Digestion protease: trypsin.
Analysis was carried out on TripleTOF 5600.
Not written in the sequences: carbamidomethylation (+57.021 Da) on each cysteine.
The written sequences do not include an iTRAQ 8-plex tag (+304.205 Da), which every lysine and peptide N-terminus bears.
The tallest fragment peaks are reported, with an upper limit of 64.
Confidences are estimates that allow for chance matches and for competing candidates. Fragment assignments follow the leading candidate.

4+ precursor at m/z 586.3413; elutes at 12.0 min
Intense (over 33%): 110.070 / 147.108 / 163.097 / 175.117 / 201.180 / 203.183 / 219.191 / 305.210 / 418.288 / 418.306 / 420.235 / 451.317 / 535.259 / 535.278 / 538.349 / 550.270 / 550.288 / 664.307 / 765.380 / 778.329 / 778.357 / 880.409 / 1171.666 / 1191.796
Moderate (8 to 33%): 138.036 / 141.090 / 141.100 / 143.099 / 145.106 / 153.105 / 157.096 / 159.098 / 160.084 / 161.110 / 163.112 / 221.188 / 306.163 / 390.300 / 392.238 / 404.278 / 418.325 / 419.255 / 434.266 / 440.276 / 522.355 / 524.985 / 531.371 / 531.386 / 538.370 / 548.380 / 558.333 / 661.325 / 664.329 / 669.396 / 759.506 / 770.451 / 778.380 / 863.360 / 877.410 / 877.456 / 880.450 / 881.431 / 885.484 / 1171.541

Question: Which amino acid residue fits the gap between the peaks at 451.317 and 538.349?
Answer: With a residue mass of 87.032, serine (S) matches the gap of 87.032.

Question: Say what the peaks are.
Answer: y1+ = 451.317, imm. H = 110.070, b5+ = 1191.796, y2+ = 538.349, b1+ = 418.306, y3+ = 669.396, y5+ = 885.484, b2+ = 531.386, b4+ = 759.506, y4+ = 770.451, b8+++ = 524.985, a1+ = 390.300

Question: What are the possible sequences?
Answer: IILDKHEDTMSK
Est. probability: 0.99

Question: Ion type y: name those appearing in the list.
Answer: y1, y2, y3, y4 and y5.

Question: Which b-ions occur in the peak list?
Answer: b1, b2, b4, b5 and b8.